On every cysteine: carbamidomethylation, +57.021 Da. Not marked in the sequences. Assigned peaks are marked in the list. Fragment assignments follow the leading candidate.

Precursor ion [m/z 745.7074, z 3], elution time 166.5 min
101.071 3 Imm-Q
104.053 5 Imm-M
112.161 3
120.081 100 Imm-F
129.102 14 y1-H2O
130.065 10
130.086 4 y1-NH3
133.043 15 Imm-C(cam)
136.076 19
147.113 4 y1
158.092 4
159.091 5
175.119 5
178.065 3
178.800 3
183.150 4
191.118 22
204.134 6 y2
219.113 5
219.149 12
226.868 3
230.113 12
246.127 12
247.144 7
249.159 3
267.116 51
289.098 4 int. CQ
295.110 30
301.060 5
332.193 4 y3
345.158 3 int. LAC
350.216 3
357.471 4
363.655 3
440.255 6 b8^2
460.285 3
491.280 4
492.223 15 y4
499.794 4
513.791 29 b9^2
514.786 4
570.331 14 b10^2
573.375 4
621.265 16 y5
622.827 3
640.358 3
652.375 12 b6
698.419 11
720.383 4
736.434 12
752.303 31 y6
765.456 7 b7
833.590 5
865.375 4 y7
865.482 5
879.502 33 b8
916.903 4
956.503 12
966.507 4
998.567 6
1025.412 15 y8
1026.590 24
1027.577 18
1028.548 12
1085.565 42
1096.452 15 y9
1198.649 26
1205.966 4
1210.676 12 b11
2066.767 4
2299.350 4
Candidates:
1. LVRPADINFLACIMECQGK - confident, 99%
Mods: only the fixed ones; Chemical formula: C96H159N27O28S3; Mass error: -0.3 ppm; Share of listed intensity explained: 45%; Backbone bonds with an ion: 13 of 18; Stretches of unproven order: L1-D6

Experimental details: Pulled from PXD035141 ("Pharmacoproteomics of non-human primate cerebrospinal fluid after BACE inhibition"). Taxonomy: Macaca mulatta. Sample conditions: material: cerebrospinal fluid. The peptides result from digestion with trypsin. Spectra were acquired by HCD fragmentation; the instrument was Q Exactive.